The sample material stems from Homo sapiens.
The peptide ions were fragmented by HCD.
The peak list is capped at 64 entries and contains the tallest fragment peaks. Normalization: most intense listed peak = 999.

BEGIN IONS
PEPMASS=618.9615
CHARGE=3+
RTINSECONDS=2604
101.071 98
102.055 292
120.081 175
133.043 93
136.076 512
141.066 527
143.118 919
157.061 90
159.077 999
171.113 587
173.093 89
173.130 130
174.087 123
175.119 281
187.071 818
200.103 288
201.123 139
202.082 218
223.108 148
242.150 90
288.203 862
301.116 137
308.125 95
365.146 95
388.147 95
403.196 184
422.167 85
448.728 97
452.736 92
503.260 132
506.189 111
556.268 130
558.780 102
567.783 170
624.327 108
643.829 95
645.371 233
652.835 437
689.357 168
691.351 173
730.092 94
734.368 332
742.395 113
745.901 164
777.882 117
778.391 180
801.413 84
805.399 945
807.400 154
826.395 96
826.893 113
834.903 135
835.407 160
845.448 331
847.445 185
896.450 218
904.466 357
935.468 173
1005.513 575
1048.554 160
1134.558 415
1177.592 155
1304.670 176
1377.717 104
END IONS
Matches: {"GENSYGLETVC[Carbamidomethyl]KDIRN": "99%"}
Molecular formula: C76H123N23O29S | Calculated monoisotopic mass: 1853.8578 Da | Precursor error: +2.6 ppm | Intensity explained: 65% | Measured neutral mass: 1853.863 Da | Residues whose order the peaks leave open: G1-E2, K12-N16
Assignments:
159.08  a2
805.40  y6
143.12  internal GL-CO
187.07  b2
171.11  internal GL
1005.51  y8
136.08  Y immonium
652.84  y11++
1134.56  y9
904.47  y7
734.37  y12++
102.06  E immonium
645.37  y5
202.08  internal NS
778.39  y13++ isotope
1304.67  y11
567.78  y9++
835.41  y14++ isotope
201.12  internal TV
301.12  b3
834.90  y14++
503.26  y8++
173.13  internal TV-CO
174.09  internal NS-CO
777.88  y13++
826.89  y14-NH3++ isotope
624.33  y10++
558.78  y9-H2O++
826.40  y14-NH3++
308.13  internal SYG
643.83  y11-H2O++
365.15  internal NSY
388.15  b4
133.04  C(cam) immonium
452.74  y7++
422.17  internal NSYG